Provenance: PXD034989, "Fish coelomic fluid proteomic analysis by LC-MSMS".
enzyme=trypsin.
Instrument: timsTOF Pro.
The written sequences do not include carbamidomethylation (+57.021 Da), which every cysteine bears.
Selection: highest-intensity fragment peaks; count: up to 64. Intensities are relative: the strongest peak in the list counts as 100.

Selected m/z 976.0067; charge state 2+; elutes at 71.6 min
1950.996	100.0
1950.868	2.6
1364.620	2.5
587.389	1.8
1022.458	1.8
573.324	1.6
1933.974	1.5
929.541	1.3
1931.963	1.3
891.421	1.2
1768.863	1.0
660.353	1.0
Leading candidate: KVFLVNDIMCASPESLK
Match confidence: 90%
Formula: C86H143N21O26S2
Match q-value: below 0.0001
From protein: LRRCT domain-containing protein (A0A673YVB2)
Ions assigned: 573.324 [y5+]; 660.353 [y6+]; 891.421 [y8+]; 1022.458 [y9+]; 1364.620 [y12+]; 587.389 [b5+]; 929.541 [b8+]; 1950.996 [precursor+]